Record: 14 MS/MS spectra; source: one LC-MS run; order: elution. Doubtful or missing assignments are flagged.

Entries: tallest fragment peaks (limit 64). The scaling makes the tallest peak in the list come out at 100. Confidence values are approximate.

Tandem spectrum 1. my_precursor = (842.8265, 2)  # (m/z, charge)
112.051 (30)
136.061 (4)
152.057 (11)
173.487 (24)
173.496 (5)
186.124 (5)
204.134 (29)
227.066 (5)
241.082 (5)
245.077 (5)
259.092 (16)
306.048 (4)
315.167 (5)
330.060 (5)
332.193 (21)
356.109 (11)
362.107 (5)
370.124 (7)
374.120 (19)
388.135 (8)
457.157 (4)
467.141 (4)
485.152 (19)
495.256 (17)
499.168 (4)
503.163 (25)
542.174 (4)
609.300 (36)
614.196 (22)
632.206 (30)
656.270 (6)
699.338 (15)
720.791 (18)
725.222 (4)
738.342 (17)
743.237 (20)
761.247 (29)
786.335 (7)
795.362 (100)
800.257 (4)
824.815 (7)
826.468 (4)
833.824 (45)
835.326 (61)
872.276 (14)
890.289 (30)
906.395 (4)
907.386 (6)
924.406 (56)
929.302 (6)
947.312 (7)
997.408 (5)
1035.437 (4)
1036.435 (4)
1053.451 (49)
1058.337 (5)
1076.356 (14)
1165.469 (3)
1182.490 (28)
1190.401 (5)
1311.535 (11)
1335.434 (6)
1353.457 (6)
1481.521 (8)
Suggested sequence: no confident match

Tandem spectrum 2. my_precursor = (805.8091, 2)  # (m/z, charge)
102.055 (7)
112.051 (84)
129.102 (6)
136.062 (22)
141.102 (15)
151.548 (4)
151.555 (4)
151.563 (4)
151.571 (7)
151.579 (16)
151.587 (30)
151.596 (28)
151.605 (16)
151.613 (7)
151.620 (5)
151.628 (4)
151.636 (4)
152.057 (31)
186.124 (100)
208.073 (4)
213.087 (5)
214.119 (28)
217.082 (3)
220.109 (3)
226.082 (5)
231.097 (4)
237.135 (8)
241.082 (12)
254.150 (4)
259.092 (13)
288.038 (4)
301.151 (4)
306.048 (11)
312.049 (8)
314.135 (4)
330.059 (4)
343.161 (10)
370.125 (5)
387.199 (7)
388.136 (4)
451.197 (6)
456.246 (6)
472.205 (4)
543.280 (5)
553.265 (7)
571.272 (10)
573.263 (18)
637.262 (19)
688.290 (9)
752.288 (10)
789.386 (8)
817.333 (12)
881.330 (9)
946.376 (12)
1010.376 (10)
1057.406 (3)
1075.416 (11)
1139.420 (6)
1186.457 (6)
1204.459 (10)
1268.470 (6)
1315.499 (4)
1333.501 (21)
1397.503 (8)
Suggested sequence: [Carbamidomethyl]-GVEEEEEDGEM[Oxidation]RE
Posterior probability: 70%
Competing matches: n/a
Annotated peaks: 102.055 E immonium; 186.124 a2; 214.119 b2; 343.161 b3; 370.125 internal-EEE-H2O; 387.199 y3-CH4SO; 388.136 internal-EEE; 451.197 y3; 472.205 b4; 573.263 y5-CH4SO; 637.262 y5; 688.290 y6-CH4SO; 752.288 y6; 817.333 y7-CH4SO; 881.330 y7; 946.376 y8-CH4SO; 1010.376 y8; 1075.416 y9-CH4SO; 1139.420 y9; 1204.459 y10-CH4SO; 1268.470 y10; 1333.501 y11-CH4SO; 1397.503 y11

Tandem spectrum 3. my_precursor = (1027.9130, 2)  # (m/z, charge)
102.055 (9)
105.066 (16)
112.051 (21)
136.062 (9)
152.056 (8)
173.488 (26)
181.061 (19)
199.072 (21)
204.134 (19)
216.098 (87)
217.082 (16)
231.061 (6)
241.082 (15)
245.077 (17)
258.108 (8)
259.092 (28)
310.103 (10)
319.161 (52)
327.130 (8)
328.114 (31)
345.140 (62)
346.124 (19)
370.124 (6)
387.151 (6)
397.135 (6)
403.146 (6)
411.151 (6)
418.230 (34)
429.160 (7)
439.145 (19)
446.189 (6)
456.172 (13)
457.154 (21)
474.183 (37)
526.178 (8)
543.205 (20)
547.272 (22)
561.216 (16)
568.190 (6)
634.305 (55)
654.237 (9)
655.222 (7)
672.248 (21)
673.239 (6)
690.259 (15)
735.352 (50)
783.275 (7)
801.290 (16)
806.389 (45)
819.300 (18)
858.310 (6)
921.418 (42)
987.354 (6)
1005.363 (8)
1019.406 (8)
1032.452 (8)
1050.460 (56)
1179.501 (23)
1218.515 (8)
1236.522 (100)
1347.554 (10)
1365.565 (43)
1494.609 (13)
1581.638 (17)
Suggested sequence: SQEESEEGEEDATSEVDK[Carbamidomethyl]
Posterior probability: 70%
Competing matches: n/a
Annotated peaks: 102.055 E immonium; 199.072 b2-NH3; 204.134 y1; 216.098 b2; 217.082 internal-ES; 241.082 internal-EE-H2O; 245.077 internal-ED; 258.108 internal-QE; 259.092 internal-EE; 319.161 y2; 327.130 b3-H2O; 328.114 b3-NH3; 345.140 b3; 346.124 internal-EES; 387.151 internal-QEE; 403.146 internal-SEEG; 418.230 y3; 446.189 a4; 456.172 b4-H2O; 457.154 b4-NH3; 474.183 b4; 543.205 b5-H2O; 547.272 y4; 561.216 b5; 634.305 y5; 672.248 b6-H2O; 690.259 b6; 735.352 y6; 801.290 b7-H2O; 806.389 y7; 819.300 b7; 858.310 b8-H2O; 921.418 y8; 987.354 b9-H2O; 1005.363 b9; 1019.406 prec-NH3²⁺; 1032.452 y9-H2O; 1050.460 y9; 1179.501 y10; 1218.515 y11-H2O; 1236.522 y11; 1347.554 y12-H2O; 1365.565 y12; 1494.609 y13; 1581.638 y14

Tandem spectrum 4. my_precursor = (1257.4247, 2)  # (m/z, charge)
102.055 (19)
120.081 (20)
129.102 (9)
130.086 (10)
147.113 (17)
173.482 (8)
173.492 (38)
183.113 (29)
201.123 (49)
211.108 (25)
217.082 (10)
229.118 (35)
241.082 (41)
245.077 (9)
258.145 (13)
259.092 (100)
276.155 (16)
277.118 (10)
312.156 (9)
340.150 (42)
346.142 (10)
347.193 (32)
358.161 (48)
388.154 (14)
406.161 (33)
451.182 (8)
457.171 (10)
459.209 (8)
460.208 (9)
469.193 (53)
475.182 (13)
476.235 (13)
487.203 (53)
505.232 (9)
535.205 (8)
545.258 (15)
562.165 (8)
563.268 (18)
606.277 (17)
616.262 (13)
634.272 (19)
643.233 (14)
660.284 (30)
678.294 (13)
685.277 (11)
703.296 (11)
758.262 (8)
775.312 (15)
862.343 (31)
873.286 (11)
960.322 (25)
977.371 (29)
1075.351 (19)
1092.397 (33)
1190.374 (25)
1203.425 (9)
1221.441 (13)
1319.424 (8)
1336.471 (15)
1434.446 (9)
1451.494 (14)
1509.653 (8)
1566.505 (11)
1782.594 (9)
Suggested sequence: EVEEFSEDDDEDDSDDS[Phospho]EAEK
Posterior probability: 98%
Competing matches: n/a
Annotated peaks: 102.055 a1; 120.081 F immonium; 129.102 y1-H2O; 130.086 y1-NH3; 147.113 y1; 201.123 a2; 211.108 b2-H2O; 217.082 internal-SE; 229.118 b2; 241.082 internal-EE-H2O; 245.077 internal-ED; 258.145 y2-H2O; 259.092 internal-EE; 276.155 y2; 277.118 internal-EF; 340.150 b3-H2O; 347.193 y3; 358.161 b3; 388.154 internal-EEF-H2O; 406.161 internal-EEF; 459.209 y4-NH3; 469.193 b4-H2O; 476.235 y4; 487.203 b4; 505.232 internal-VEEF; 545.258 y5-H3PO4; 606.277 a5; 616.262 b5-H2O; 634.272 b5; 643.233 y5; 660.284 y6-H3PO4; 703.296 b6-H2O; 758.262 y6; 775.312 y7-H3PO4; 862.343 y8-H3PO4; 873.286 y7; 960.322 y8; 977.371 y9-H3PO4; 1075.351 y9; 1092.397 y10-H3PO4; 1190.374 y10; 1221.441 y11-H3PO4; 1319.424 y11; 1336.471 y12-H3PO4; 1434.446 y12; 1451.494 y13-H3PO4; 1782.594 y16-H3PO4

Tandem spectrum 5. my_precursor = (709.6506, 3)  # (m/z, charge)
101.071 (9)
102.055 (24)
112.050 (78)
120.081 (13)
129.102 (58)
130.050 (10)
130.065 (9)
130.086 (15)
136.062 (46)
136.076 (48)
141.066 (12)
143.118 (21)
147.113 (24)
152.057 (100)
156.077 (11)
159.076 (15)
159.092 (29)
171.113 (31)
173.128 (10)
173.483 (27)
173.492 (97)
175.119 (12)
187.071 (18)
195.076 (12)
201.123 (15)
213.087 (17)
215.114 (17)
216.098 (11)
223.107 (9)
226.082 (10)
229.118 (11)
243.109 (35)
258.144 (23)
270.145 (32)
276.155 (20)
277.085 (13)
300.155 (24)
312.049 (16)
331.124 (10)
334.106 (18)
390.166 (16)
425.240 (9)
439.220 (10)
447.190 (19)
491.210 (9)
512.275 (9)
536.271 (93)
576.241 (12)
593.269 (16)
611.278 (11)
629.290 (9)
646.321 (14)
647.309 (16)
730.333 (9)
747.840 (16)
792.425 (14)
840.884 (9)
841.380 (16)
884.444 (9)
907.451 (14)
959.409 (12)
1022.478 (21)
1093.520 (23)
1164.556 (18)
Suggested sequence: LGEM[Oxidation]WN[Deamidated]NTAADDKQPYEK
Posterior probability: 50%
Competing matches: LGEM[Oxidation]WNN[Deamidated]TAADDKQPYEK [45%]
Positional isomers that this scan does not fully resolve.
Annotated peaks under the best match: 101.071 Q immonium; 102.055 E immonium; 129.102 y1-H2O; 130.086 y1-NH3; 136.076 Y immonium; 143.118 a2; 147.113 y1; 159.092 W immonium; 171.113 b2; 258.144 y2-H2O; 276.155 y2; 300.155 b3; 331.124 internal-N[Deamidated]NT; 334.106 internal-GEM[Oxidation]; 390.166 internal-PYE; 439.220 y3; 447.190 b4; 536.271 y4; 646.321 y5-H2O; 647.309 y5-NH3; 747.840 y13²⁺; 792.425 y6; 840.884 y14²⁺; 841.380 y14²⁺+i; 907.451 y7; 1022.478 y8; 1093.520 y9; 1164.556 y10

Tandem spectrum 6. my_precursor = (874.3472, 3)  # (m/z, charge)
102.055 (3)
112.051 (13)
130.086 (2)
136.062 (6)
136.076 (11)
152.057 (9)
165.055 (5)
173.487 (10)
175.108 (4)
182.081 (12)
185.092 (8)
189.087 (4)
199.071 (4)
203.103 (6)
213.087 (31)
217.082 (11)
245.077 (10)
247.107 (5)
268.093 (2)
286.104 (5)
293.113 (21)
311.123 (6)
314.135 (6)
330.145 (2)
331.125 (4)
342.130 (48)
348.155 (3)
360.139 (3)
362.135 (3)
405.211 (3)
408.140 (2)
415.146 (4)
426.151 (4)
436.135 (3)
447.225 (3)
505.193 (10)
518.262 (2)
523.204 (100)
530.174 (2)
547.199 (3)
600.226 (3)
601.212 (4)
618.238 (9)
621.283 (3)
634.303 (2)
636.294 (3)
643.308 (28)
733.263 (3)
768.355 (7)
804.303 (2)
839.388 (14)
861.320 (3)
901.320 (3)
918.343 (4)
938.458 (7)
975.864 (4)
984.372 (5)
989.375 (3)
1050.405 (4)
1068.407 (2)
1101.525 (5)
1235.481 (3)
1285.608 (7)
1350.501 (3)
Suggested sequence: DTSENADGQSDENKDDYTIPDEY
Posterior probability: 99%
Competing matches: n/a
Annotated peaks: 102.055 E immonium; 136.076 Y immonium; 182.081 y1; 185.092 internal-PD-CO; 189.087 a2; 199.071 b2-H2O; 213.087 internal-PD; 217.082 b2; 245.077 internal-DE; 286.104 b3-H2O; 293.113 y2-H2O; 311.123 y2; 331.125 internal-SEN; 342.130 internal-PDE; 408.140 y3-H2O; 415.146 b4-H2O; 426.151 y3; 505.193 y4-H2O; 523.204 y4; 530.174 b5-NH3; 547.199 b5; 600.226 b6-H2O; 601.212 b6-NH3; 618.238 b6; 636.294 y5; 733.263 b7; 861.320 b16²⁺; 901.320 b9-NH3; 918.343 b9; 984.372 b18-H2O²⁺

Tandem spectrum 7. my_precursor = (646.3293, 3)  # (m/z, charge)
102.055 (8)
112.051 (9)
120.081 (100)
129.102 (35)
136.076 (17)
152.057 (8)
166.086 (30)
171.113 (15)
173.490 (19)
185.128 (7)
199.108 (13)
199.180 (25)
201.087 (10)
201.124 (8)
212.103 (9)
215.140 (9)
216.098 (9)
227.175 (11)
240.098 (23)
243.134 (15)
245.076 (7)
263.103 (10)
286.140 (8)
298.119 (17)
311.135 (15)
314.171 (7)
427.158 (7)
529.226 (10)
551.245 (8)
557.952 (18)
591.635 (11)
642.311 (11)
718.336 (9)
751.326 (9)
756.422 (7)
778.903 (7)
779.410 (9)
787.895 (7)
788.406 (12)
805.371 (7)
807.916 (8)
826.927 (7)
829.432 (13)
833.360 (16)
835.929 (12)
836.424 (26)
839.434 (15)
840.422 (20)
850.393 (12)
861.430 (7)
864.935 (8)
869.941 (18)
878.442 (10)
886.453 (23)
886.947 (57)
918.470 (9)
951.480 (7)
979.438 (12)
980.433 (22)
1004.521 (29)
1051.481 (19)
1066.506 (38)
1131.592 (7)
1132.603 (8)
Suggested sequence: TPSNELYKPLRAEGTNF
Posterior probability: 99%
Competing matches: n/a
Annotated peaks: 102.055 E immonium; 120.081 F immonium; 136.076 Y immonium; 166.086 y1; 171.113 a2; 199.108 b2; 263.103 y2-NH3; 286.140 b3; 529.226 b5; 642.311 b6; 778.903 b14²⁺; 779.410 b14²⁺+i; 805.371 b7; 829.432 b15²⁺; 861.430 y15-NH3²⁺; 869.941 y15²⁺; 886.453 b16²⁺; 918.470 y16²⁺; 1004.521 y9; 1132.603 y10

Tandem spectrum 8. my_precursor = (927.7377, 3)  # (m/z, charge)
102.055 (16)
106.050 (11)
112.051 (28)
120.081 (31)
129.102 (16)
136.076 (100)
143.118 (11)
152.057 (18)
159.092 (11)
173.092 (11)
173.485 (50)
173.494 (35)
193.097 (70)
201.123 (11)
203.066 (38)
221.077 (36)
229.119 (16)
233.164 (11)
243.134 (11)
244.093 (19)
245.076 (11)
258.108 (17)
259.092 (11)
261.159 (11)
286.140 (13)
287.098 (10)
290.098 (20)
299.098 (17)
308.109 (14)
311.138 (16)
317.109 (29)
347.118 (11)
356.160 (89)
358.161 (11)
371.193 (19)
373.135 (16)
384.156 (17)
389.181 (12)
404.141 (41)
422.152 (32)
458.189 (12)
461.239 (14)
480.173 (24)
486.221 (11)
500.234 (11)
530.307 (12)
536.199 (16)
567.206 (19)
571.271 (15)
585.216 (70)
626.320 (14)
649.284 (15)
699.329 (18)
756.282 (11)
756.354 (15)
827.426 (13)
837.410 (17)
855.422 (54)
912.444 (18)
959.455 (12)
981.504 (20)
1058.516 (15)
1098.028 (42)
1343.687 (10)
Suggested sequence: AALDEAQGVGLDSTGYYDQEIYGGSDS
Posterior probability: 90%
Competing matches: n/a
Annotated peaks: 102.055 E immonium; 106.050 y1; 136.076 Y immonium; 203.066 y2-H2O; 221.077 y2; 286.140 internal-GLD; 290.098 y3-H2O; 308.109 y3; 317.109 internal-GGSD; 347.118 y4-H2O; 358.161 internal-LDE; 371.193 b4; 373.135 internal-DQE; 384.156 internal-GYY; 404.141 y5-H2O; 422.152 y5; 486.221 internal-DQEI; 500.234 b5; 536.199 internal-YDQE; 567.206 y6-H2O; 571.271 b6; 585.216 y6; 699.329 b7; 756.354 b8; 827.426 a9; 837.410 b9-H2O; 855.422 b9; 912.444 b10

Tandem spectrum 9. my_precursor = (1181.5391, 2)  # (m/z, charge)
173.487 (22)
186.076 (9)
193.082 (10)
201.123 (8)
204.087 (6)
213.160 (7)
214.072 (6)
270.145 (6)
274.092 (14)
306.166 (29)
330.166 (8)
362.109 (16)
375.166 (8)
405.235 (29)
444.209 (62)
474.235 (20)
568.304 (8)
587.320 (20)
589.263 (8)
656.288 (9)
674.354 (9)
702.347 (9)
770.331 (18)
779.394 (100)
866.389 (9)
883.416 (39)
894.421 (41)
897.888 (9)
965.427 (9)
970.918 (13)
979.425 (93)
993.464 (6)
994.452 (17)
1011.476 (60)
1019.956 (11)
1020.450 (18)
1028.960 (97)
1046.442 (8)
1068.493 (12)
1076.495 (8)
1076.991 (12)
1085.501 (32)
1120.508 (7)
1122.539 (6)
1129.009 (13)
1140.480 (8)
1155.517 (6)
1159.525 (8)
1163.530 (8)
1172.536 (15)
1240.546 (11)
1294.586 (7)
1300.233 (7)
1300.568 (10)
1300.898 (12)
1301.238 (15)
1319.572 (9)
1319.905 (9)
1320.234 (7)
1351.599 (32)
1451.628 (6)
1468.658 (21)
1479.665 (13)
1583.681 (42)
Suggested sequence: TDLNPDNLQGGDDLDPNYVLSS
Posterior probability: 99%
Competing matches: n/a
Annotated peaks: 193.082 y2; 201.123 internal-LS; 213.160 internal-VL; 306.166 y3; 330.166 b3; 375.166 internal-PNY; 405.235 y4; 444.209 b4; 474.235 internal-PNYV; 568.304 y5; 587.320 internal-PNYVL; 656.288 b6; 674.354 internal-PNYVLS; 770.331 b7; 779.394 y7; 866.389 b8-NH3; 883.416 b8; 894.421 y8; 993.464 b9-H2O; 994.452 b9-NH3; 1011.476 b9; 1068.493 b10; 1122.539 y10; 1172.536 prec-H2O²⁺; 1240.546 b12; 1294.586 y12; 1351.599 y13; 1451.628 b14-NH3; 1468.658 b14; 1479.665 y14; 1583.681 b15

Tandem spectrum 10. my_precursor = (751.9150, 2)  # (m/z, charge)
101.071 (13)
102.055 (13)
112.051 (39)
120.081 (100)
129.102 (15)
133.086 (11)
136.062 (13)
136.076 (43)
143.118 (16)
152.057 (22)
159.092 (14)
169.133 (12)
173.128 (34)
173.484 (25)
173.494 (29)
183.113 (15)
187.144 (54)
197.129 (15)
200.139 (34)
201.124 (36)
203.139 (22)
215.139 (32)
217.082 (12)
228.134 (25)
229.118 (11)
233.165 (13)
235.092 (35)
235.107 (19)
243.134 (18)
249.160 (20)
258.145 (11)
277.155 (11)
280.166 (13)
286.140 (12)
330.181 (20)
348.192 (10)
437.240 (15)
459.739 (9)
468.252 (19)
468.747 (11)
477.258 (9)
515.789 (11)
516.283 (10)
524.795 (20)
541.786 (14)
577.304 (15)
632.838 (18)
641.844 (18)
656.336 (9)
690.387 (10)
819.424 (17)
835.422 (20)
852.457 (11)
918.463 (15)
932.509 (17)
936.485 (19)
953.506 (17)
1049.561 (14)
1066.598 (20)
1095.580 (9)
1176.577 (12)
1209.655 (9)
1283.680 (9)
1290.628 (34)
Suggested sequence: QVEGKNPVTIFSLA
Posterior probability: 80%
Competing matches: n/a
Annotated peaks: 101.071 a1; 102.055 E immonium; 120.081 F immonium; 200.139 a2; 203.139 y2; 228.134 b2; 286.140 internal-VEG; 330.181 internal-IFS-H2O; 348.192 internal-IFS; 437.240 y4; 468.252 b9-H2O²⁺; 468.747 b9-NH3²⁺; 477.258 b9²⁺; 524.795 b10-H2O²⁺; 641.844 b12-H2O²⁺; 656.336 b6; 852.457 b8; 936.485 b9-NH3; 953.506 b9; 1049.561 b10-NH3; 1066.598 b10

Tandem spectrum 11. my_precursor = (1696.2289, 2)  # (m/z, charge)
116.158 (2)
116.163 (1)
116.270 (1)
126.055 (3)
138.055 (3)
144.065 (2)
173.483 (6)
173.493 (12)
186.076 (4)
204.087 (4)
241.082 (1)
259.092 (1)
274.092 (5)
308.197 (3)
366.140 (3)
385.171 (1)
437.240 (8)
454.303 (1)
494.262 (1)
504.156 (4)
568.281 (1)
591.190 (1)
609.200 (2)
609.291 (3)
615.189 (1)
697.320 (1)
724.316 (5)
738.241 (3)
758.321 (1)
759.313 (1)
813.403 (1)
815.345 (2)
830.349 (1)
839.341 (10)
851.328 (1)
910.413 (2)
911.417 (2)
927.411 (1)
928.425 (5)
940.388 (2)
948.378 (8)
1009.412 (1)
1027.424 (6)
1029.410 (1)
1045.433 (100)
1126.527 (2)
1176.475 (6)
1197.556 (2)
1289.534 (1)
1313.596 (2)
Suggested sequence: LGLGIDEDDPTADDTSAAVTEEMPPLEGDDDTS
Posterior probability: 90%
Competing matches: n/a
Annotated peaks: 241.082 internal-EE-H2O; 259.092 internal-EE; 308.197 internal-PPL; 385.171 internal-DPTA; 437.240 internal-PPLE; 454.303 b5; 494.262 internal-PPLEG; 591.190 y6-H2O; 609.200 y6; 609.291 internal-PPLEGD; 738.241 y7; 813.403 b8; 851.328 y8; 910.413 b9-H2O; 911.417 b9-H2O+i; 928.425 b9; 948.378 y9; 1027.424 y10-H2O; 1045.433 y10; 1126.527 b11; 1176.475 y11; 1197.556 b12

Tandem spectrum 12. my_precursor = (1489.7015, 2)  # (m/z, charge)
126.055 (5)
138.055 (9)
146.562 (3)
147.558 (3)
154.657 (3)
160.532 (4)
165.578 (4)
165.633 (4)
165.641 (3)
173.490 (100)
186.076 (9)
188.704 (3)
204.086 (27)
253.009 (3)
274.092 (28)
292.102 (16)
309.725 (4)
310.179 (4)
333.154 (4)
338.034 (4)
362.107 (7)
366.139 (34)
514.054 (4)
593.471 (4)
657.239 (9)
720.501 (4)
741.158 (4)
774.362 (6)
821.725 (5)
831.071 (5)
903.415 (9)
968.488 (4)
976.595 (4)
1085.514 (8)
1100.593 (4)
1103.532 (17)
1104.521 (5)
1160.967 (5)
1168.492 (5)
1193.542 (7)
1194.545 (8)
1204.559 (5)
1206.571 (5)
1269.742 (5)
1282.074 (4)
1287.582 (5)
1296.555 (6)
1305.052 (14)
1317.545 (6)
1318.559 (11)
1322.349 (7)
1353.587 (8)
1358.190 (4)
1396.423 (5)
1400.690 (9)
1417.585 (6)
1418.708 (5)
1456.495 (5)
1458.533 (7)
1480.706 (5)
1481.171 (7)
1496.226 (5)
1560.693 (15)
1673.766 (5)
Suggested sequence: M[Oxidation]ILGDVEETVTTIEIDEETYEEIYK
Posterior probability: 90%
Competing matches: n/a
Annotated peaks: 310.179 y2; 774.362 b7; 903.415 b8; 1085.514 b10-H2O; 1103.532 b10; 1204.559 b11; 1318.559 y10; 1400.690 b13-H2O; 1418.708 b13; 1480.706 prec-H2O²⁺; 1481.171 prec-NH3²⁺; 1560.693 y12; 1673.766 y13

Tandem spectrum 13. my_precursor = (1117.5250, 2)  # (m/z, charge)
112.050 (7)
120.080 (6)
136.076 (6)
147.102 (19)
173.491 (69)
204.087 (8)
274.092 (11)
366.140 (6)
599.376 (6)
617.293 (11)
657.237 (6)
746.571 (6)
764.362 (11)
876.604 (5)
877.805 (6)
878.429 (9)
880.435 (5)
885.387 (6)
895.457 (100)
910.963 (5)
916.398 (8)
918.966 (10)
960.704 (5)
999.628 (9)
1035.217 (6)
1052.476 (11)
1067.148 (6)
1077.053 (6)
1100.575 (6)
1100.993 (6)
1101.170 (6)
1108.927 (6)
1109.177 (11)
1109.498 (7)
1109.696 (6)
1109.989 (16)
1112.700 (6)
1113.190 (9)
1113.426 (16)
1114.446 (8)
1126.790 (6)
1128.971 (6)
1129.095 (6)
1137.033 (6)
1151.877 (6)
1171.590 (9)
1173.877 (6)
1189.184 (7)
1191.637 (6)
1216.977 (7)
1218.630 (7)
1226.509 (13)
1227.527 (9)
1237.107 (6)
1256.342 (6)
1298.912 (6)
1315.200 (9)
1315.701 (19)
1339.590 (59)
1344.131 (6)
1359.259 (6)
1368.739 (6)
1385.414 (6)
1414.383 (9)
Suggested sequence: VFIM[Oxidation]DSC[Carbamidomethyl]DELIPEYLNFI
Posterior probability: 60%
Competing matches: n/a
Annotated peaks: 120.080 F immonium; 136.076 Y immonium; 617.293 internal-PEYLN; 764.362 internal-PEYLNF; 878.429 y7-NH3; 895.457 y7; 1113.426 b9; 1226.509 b10; 1339.590 b11

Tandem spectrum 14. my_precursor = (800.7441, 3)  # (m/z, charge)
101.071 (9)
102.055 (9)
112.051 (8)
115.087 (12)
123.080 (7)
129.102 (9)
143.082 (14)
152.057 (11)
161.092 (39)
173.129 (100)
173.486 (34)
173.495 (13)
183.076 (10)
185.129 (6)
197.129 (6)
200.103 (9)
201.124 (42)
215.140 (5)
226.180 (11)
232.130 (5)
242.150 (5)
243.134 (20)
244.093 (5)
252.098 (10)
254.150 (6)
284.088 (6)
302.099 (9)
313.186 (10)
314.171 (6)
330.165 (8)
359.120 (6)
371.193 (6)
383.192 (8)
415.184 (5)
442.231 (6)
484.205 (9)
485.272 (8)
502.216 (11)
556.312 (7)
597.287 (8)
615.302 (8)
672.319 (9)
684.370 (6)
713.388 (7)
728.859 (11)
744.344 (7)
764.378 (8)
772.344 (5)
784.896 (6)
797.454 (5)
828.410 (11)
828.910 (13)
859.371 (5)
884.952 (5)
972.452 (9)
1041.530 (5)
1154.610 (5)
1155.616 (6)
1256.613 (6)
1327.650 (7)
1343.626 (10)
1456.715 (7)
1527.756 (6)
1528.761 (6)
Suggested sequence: SLEGDLEDLKDQIAQLEASLAAA
Posterior probability: 99%
Competing matches: n/a
Annotated peaks: 101.071 Q immonium; 102.055 E immonium; 143.082 y2-H2O; 161.092 y2; 173.129 a2; 185.129 internal-IA; 200.103 internal-AQ; 201.124 b2; 215.140 internal-LE-CO; 232.130 y3; 242.150 internal-QI; 243.134 internal-LE; 244.093 internal-DQ; 284.088 internal-EGD-H2O; 302.099 internal-EGD; 313.186 internal-QIA; 314.171 internal-LEA; 330.165 b3; 371.193 internal-QLE; 415.184 internal-LEGD; 442.231 internal-AQLE; 484.205 b5-H2O; 485.272 y6-H2O; 502.216 b5; 597.287 b6-H2O; 615.302 b6; 672.319 b12²⁺; 728.859 b13²⁺; 744.344 b7; 764.378 b14²⁺; 828.410 b15²⁺; 828.910 b15²⁺+i; 859.371 b8; 884.952 b16²⁺; 972.452 b9; 1343.626 b12; 1456.715 b13; 1527.756 b14; 1528.761 b14+i

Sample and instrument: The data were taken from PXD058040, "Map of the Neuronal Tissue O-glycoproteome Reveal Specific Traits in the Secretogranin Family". The sample comes from Homo sapiens. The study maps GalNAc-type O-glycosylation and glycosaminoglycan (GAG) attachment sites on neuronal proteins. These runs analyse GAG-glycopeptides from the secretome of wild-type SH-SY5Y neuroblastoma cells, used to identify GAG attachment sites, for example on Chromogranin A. Sample details: strain: SH-SY5Y; material: conditioned culture medium (secretome); genotype: wild type; medium: serum-free RPMI. Enzyme used for proteolysis: trypsin. Acquired on Orbitrap Fusion with HCD.